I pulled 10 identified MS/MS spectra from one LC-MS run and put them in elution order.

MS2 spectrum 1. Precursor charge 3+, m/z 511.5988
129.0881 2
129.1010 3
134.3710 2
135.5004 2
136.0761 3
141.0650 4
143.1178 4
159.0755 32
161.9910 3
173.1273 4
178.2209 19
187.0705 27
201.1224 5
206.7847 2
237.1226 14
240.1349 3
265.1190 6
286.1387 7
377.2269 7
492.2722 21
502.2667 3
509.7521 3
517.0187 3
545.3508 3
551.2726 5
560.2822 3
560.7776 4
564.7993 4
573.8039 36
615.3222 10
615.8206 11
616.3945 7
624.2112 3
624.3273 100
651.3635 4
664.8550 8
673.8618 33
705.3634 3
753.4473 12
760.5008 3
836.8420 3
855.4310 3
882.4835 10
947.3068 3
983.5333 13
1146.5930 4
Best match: DAVTYTEHAK(gg)RK
Probability correct: 0.90
Other candidates: DAVTYTEHAKRK(gg) (0.05)
Matched intensity: 80%; Protein match: Histone H4 (H4C1, P62805); Species: Homo sapiens; Observed mass: 1531.775 Da
Marked peaks, taking the likeliest candidate:
129.0881 2 ?
129.1010 3 y1-H2O
134.3710 2 ?
135.5004 2 ?
136.0761 3 imm. Y
141.0650 4 ?
143.1178 4 ?
159.0755 32 a2
161.9910 3 ?
173.1273 4 int(VT-CO)
178.2209 19 ?
187.0705 27 b2
201.1224 5 int(VT)
206.7847 2 ?
237.1226 14 int(TY-CO)
240.1349 3 ?
265.1190 6 int(TY)
286.1387 7 b3
377.2269 7 y5++
492.2722 21 y7++
502.2667 3 ?
509.7521 3 ?
517.0187 3 ?
545.3508 3 y3
551.2726 5 ?
560.2822 3 ?
560.7776 4 ?
564.7993 4 y8-H2O++
573.8039 36 y8++
615.3222 10 y9-H2O++
615.8206 11 y9-H2O++ M+1
616.3945 7 ?
624.2112 3 ?
624.3273 100 y9++
651.3635 4 ?
664.8550 8 y10-H2O++
673.8618 33 y10++
705.3634 3 ?
753.4473 12 y5
760.5008 3 ?
836.8420 3 ?
855.4310 3 ?
882.4835 10 y6
947.3068 3 ?
983.5333 13 y7
1146.5930 4 y8

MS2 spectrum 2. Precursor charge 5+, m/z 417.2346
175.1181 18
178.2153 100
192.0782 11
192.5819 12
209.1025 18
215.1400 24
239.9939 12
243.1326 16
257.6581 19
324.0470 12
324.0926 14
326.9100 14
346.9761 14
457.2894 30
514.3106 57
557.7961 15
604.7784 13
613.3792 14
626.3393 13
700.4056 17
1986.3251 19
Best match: IELHGKPIEVEHSVPK(gg)R
Probability correct: 0.90
Matched intensity: 36%; Protein match: Insulin-like growth factor 2 mRNA-binding protein 3 (IGF2BP3, O00425); Species: Homo sapiens; Observed mass: 2081.137 Da
Marked peaks:
175.1181 18 y1
178.2153 100 ?
192.0782 11 ?
192.5819 12 ?
209.1025 18 ?
215.1400 24 a2
239.9939 12 ?
243.1326 16 b2
257.6581 19 y3++
324.0470 12 ?
324.0926 14 ?
326.9100 14 ?
346.9761 14 ?
457.2894 30 ?
514.3106 57 y3
557.7961 15 ?
604.7784 13 ?
613.3792 14 y4
626.3393 13 ?
700.4056 17 y5
1986.3251 19 ?

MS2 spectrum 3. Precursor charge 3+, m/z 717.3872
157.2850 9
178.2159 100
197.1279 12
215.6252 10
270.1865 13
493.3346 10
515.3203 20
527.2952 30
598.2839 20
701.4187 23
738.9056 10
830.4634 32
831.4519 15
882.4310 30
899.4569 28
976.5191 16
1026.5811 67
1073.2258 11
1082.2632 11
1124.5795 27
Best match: ERIQPEEK(gg)PVEVSPAVTK
Probability correct: 0.90
Matched intensity: 53%; Protein match: Spartin (SPART, Q8N0X7); Species: Homo sapiens; Observed mass: 2149.140 Da
Marked peaks:
157.2850 9 ?
178.2159 100 ?
197.1279 12 int(PV)
215.6252 10 ?
270.1865 13 ?
493.3346 10 ?
515.3203 20 y5
527.2952 30 b4
598.2839 20 int(PEEK(gg))
701.4187 23 y7
738.9056 10 ?
830.4634 32 y8
831.4519 15 ?
882.4310 30 b7
899.4569 28 ?
976.5191 16 ?
1026.5811 67 y10
1073.2258 11 ?
1082.2632 11 ?
1124.5795 27 b8

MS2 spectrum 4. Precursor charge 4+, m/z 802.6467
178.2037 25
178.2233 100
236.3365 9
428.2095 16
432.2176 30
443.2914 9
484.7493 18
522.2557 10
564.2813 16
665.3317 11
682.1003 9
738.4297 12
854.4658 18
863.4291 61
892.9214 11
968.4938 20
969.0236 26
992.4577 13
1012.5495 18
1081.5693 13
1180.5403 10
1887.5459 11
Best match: KTHTC(cam)QVIIENVSK(gg)STSTSEPTTGC(cam)SLK
Probability correct: 0.90
Matched intensity: 47%; Protein match: Zinc finger protein 280C (ZNF280C, Q8ND82); Species: Homo sapiens; Observed mass: 3206.558 Da
Marked peaks:
178.2037 25 ?
178.2233 100 ?
236.3365 9 ?
428.2095 16 b7++
432.2176 30 y8++
443.2914 9 ?
484.7493 18 b8++
522.2557 10 ?
564.2813 16 y5
665.3317 11 y6
682.1003 9 ?
738.4297 12 ?
854.4658 18 ?
863.4291 61 y8
892.9214 11 y16++
968.4938 20 b8
969.0236 26 ?
992.4577 13 y9
1012.5495 18 ?
1081.5693 13 b9
1180.5403 10 y11
1887.5459 11 ?

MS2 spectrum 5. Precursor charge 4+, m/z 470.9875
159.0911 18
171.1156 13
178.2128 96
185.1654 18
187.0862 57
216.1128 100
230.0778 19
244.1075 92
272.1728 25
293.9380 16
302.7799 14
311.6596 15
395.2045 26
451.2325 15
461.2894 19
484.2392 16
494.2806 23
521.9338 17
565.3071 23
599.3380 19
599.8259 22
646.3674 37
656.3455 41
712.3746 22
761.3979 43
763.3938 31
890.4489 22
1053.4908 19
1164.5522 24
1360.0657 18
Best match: GWLTK(gg)QYEDGQWKK
Probability correct: 0.90
Matched intensity: 41%; Protein match: Myosin phosphatase Rho-interacting protein (MPRIP, Q6WCQ1); Species: Homo sapiens; Observed mass: 1879.921 Da
Marked peaks:
159.0911 18 imm. W
171.1156 13 ?
178.2128 96 ?
185.1654 18 ?
187.0862 57 ?
216.1128 100 a2
230.0778 19 ?
244.1075 92 b2
272.1728 25 ?
293.9380 16 ?
302.7799 14 ?
311.6596 15 ?
395.2045 26 ?
451.2325 15 ?
461.2894 19 y3
484.2392 16 ?
494.2806 23 ?
521.9338 17 ?
565.3071 23 ?
599.3380 19 ?
599.8259 22 ?
646.3674 37 y5
656.3455 41 ?
712.3746 22 ?
761.3979 43 y6
763.3938 31 ?
890.4489 22 y7
1053.4908 19 y8
1164.5522 24 y9-NH3
1360.0657 18 ?

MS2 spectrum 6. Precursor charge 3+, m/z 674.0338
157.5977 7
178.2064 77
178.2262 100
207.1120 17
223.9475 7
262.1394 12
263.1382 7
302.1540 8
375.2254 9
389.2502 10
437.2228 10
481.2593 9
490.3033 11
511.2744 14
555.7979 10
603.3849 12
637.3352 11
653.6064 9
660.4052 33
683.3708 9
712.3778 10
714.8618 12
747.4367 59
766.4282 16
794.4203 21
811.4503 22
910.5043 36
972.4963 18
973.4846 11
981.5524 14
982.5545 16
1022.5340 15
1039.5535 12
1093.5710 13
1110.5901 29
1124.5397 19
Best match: QLYHLGVVEAYSGLTK(gg)K
Probability correct: 0.95
Matched intensity: 51%; Protein match: ATP-dependent RNA helicase A (DHX9, Q08211); Species: Homo sapiens; Observed mass: 2019.080 Da
Marked peaks:
157.5977 7 ?
178.2064 77 ?
178.2262 100 ?
207.1120 17 ?
223.9475 7 ?
262.1394 12 ?
263.1382 7 ?
302.1540 8 ?
375.2254 9 ?
389.2502 10 y2
437.2228 10 ?
481.2593 9 ?
490.3033 11 y3
511.2744 14 b9-H2O++
555.7979 10 b10++
603.3849 12 y4
637.3352 11 b11++
653.6064 9 ?
660.4052 33 y5
683.3708 9 y12++
712.3778 10 b6
714.8618 12 ?
747.4367 59 y6
766.4282 16 ?
794.4203 21 b7-NH3
811.4503 22 b7
910.5043 36 b8
972.4963 18 ?
973.4846 11 ?
981.5524 14 y8
982.5545 16 y8 M+1
1022.5340 15 b9-NH3
1039.5535 12 b9
1093.5710 13 b10-NH3
1110.5901 29 b10
1124.5397 19 ?

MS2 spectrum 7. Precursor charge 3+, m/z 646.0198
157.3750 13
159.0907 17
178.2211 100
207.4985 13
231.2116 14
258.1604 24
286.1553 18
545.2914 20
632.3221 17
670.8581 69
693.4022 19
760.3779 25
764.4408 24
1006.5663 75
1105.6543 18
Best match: LGGPSALPK(gg)GLAQSPLC(cam)R
Probability correct: 0.90
Matched intensity: 36%; Protein match: Leucine-rich repeat-containing protein 58 (LRRC58, Q96CX6); Species: Homo sapiens; Observed mass: 1935.038 Da
Marked peaks:
157.3750 13 ?
159.0907 17 ?
178.2211 100 ?
207.4985 13 ?
231.2116 14 ?
258.1604 24 ?
286.1553 18 ?
545.2914 20 y4
632.3221 17 y5
670.8581 69 y11++
693.4022 19 b8
760.3779 25 y6
764.4408 24 ?
1006.5663 75 ?
1105.6543 18 b11

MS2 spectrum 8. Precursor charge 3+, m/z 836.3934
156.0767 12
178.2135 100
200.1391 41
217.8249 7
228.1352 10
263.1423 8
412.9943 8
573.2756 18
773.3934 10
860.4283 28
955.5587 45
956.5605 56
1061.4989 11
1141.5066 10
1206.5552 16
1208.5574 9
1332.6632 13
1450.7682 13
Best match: NIDQC(cam)SEIVK(gg)C(cam)SVSSLGFNVH
Probability correct: 0.90
Matched intensity: 32%; Protein match: DNA repair protein RAD50 (RAD50, Q92878); Species: Homo sapiens; Observed mass: 2506.158 Da
Marked peaks:
156.0767 12 y1
178.2135 100 ?
200.1391 41 a2
217.8249 7 ?
228.1352 10 b2
263.1423 8 ?
412.9943 8 ?
573.2756 18 y5
773.3934 10 y7
860.4283 28 y8
955.5587 45 ?
956.5605 56 ?
1061.4989 11 ?
1141.5066 10 ?
1206.5552 16 y11
1208.5574 9 ?
1332.6632 13 ?
1450.7682 13 ?

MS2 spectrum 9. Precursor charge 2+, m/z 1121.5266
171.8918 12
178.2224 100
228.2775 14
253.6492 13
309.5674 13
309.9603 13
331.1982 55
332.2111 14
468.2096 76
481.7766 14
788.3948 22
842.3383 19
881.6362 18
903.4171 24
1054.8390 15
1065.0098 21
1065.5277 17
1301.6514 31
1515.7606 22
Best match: (pyro)-QLQDMQDVGK(gg)VDAAWEPSK
Probability correct: 0.90
Matched intensity: 44%; Protein match: E3 ubiquitin-protein ligase MIB1 (MIB1, Q86YT6); Species: Homo sapiens; Observed mass: 2241.039 Da
Marked peaks:
171.8918 12 ?
178.2224 100 ?
228.2775 14 ?
253.6492 13 ?
309.5674 13 ?
309.9603 13 ?
331.1982 55 y3
332.2111 14 ?
468.2096 76 b4
481.7766 14 ?
788.3948 22 y7
842.3383 19 b7
881.6362 18 ?
903.4171 24 y8
1054.8390 15 ?
1065.0098 21 ?
1065.5277 17 ?
1301.6514 31 y11
1515.7606 22 ?

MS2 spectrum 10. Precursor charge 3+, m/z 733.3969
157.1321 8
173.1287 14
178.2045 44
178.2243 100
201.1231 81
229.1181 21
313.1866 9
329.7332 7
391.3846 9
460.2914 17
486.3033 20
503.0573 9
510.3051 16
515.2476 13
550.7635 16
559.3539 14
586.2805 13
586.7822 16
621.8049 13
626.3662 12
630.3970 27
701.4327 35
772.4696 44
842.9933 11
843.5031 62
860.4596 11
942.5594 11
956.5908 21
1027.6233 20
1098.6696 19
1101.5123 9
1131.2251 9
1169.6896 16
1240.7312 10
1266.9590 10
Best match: DIGEGNLSTAAAAALAAAAVK(gg)AK
Probability correct: 0.98
Matched intensity: 52%; Protein match: SWI/SNF complex subunit SMARCC2 (SMARCC2, Q8TAQ2); Species: Homo sapiens; Observed mass: 2197.169 Da
Marked peaks:
157.1321 8 ?
173.1287 14 ?
178.2045 44 ?
178.2243 100 ?
201.1231 81 a2
229.1181 21 b2
313.1866 9 int(AAAV)
329.7332 7 ?
391.3846 9 ?
460.2914 17 y3
486.3033 20 ?
503.0573 9 ?
510.3051 16 ?
515.2476 13 ?
550.7635 16 ?
559.3539 14 y4
586.2805 13 ?
586.7822 16 ?
621.8049 13 ?
626.3662 12 ?
630.3970 27 y5
701.4327 35 y6
772.4696 44 y7
842.9933 11 ?
843.5031 62 y8
860.4596 11 ?
942.5594 11 ?
956.5908 21 y9
1027.6233 20 y10
1098.6696 19 y11
1101.5123 9 ?
1131.2251 9 ?
1169.6896 16 y12
1240.7312 10 y13
1266.9590 10 ?

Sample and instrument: The specimen is from Homo sapiens. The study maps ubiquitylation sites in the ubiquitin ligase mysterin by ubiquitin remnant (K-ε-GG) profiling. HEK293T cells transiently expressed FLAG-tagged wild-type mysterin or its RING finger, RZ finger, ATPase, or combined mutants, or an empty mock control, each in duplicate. Sample conditions: strain: HEK293T; material: cells; genotype: mysterin RING finger and ATPase mutant (H4014N/K2426A/K2775A) overexpression; extract: K-ε-GG ubiquitin remnant peptide enrichment. Protein cleavage by trypsin. Note that the data were acquired on Orbitrap Fusion Lumos with HCD fragmentation.